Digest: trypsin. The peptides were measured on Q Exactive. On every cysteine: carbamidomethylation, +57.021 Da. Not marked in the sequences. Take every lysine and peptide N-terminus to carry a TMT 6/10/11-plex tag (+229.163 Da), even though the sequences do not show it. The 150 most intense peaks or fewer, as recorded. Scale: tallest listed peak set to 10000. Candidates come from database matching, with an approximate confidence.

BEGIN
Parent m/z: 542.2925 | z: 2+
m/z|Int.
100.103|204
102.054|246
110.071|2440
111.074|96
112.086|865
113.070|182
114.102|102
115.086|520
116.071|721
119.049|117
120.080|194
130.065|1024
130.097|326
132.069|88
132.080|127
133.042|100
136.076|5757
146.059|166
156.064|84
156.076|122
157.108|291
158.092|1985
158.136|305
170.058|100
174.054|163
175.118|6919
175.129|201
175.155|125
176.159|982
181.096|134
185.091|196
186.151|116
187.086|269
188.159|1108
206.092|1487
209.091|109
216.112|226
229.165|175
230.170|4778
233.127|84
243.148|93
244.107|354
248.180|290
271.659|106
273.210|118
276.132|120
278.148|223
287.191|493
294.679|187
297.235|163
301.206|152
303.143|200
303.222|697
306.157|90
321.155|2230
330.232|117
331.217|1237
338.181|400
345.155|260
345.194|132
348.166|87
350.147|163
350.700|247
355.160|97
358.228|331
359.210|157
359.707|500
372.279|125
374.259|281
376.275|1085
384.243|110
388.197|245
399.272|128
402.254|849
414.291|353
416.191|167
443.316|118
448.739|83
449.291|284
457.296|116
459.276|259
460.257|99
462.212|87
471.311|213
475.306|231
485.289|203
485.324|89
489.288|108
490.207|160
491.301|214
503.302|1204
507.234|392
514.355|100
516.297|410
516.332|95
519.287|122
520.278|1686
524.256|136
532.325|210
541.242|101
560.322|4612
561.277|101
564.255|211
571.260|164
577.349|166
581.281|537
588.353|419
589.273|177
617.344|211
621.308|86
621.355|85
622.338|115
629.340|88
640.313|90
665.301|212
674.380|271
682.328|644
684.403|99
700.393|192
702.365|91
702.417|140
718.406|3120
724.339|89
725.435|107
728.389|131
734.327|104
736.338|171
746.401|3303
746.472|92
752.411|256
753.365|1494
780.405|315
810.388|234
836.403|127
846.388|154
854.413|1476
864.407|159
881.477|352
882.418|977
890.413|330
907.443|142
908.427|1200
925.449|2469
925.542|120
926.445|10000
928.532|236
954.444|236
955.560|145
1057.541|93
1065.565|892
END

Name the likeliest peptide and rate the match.
TATGWYR 0.99

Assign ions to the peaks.
175.118 = y1, 338.181 = y2, 524.256 = y3, 581.281 = y4, 682.328 = y5, 753.365 = y6, 331.217 = b1, 402.254 = b2, 503.302 = b3, 560.322 = b4, 746.401 = b5, 157.108 = y1-H2O, 158.092 = y1-NH3, 321.155 = y2-NH3, 507.234 = y3-NH3, 564.255 = y4-NH3, 665.301 = y5-NH3, 736.338 = y6-NH3, 384.243 = b2-H2O, 485.289 = b3-H2O, 728.389 = b5-H2O, 303.222 = a1, 374.259 = a2, 475.306 = a3, 532.325 = a4, 718.406 = a5, 216.112 = int(GW-CO), 244.107 = int(GW), 345.155 = int(TGW), 350.147 = int(WY), 416.191 = int(ATGW), 112.086 = imm R-NH3, 136.076 = imm Y, 230.170 = cleaved tag

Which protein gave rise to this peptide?
Acyl-CoA synthetase family member 2, mitochondrial (NEMVEDRAFT_v1g219471, A7SYF0), residues 433 to 439.

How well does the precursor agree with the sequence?
The theoretical value, m/z 542.2929, yields a relative error of -0.7 ppm.

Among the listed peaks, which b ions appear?
b1, b2, b3, b4 and b5.